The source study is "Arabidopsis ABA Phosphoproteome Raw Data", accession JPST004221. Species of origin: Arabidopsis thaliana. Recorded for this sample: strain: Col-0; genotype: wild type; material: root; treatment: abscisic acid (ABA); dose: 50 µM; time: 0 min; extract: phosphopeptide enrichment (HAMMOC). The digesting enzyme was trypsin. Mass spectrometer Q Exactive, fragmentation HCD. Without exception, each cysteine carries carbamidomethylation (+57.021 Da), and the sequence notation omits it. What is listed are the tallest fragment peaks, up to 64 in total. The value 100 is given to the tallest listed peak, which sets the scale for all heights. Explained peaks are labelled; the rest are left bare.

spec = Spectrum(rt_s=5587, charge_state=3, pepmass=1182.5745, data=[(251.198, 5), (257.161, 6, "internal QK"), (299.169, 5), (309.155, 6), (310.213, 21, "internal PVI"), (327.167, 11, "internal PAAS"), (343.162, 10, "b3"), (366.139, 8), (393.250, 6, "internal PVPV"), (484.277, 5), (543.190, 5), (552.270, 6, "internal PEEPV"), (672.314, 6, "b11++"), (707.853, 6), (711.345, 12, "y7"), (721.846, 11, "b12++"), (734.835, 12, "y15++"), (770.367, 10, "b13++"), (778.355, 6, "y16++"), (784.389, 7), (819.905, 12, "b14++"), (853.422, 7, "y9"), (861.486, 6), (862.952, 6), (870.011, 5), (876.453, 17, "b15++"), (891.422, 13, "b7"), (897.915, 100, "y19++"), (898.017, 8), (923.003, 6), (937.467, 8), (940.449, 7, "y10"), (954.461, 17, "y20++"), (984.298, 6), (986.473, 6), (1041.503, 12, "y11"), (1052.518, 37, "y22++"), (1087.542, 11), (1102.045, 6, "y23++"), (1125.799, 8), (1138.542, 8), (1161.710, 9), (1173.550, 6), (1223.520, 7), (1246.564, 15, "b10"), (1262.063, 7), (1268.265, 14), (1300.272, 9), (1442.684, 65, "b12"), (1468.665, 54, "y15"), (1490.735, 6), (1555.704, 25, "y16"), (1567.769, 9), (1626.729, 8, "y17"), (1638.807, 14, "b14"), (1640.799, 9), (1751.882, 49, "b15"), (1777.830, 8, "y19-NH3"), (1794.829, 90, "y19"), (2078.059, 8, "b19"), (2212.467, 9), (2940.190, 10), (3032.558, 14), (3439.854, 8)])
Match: DNLYEQKPEEPVPVIPAASPTNDTSAAGSSFASR, probability 90%
Modifications: none
Molecular formula: C153H237N41O56
Calculated monoisotopic mass: 3544.6958 Da
Mass error: +1.7 ppm
Observed mass: 3544.702 Da
Stretches of unproven order: D1-L3, Y4-K7, P8-E10, P16-A17, P20-D23, G28-R34